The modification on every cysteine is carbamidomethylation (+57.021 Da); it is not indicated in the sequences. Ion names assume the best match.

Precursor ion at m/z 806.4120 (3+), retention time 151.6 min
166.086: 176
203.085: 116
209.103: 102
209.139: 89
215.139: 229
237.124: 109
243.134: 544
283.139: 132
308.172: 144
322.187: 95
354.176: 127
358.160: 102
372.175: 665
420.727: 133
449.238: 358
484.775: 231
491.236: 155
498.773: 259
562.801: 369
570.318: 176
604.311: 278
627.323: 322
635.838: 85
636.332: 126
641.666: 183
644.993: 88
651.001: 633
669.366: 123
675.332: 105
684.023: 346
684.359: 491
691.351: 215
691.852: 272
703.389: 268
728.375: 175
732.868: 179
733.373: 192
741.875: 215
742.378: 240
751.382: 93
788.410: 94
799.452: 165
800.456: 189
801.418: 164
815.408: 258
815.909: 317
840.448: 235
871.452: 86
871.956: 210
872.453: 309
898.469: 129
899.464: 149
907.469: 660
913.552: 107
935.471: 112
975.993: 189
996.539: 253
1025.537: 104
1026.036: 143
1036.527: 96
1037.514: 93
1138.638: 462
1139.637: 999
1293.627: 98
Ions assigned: 166.086 is y1 +F | 237.124 is y2 +A | 675.332 is y6 | 788.410 is y7 +I | 935.471 is y8 +F | 1036.527 is y9 +T | 1293.627 is y11 +EQ | 283.139 is b3 +GPQ | 354.176 is b4 +A | 491.236 is b5 +H | 703.389 is b7 +LV | 840.448 is b8 +H | 420.727 is b8^2 | 449.238 is b9^2 +G | 996.539 is b10 +V | 498.773 is b10^2 | 562.801 is b11^2 +Q | 627.323 is b12^2 +E | 691.351 is b13^2 +Q | 741.875 is b14^2 +T | 815.408 is b15^2 +F | 871.956 is b16^2 +I | 907.469 is b17^2 +A | 975.993 is b18^2 +H | 1025.537 is b19^2 +V | 732.868 is b14-H2O^2 | 898.469 is b17-H2O^2 | 203.085 is int(MA) | 209.103 is int(AH) | 308.172 is int(AHV) | 322.187 is int(AHL) | 691.852 is b13^2 isotope | 733.373 is b14-H2O^2 isotope | 742.378 is b14^2 isotope | 815.909 is b15^2 isotope | 872.453 is b16^2 isotope | 1026.036 is b19^2 isotope
Interpretation: GPQAHLVHGVQEQTFIAHVMAF
How sure: 0.99
Theoretical neutral mass: 2416.2110 Da
Bond coverage: 18 of 21
Measured neutral mass: 2416.214 Da

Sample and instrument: Organism(s): Homo sapiens. Conditions of this sample: strain: LoVo. Fragmentation was carried out by HCD.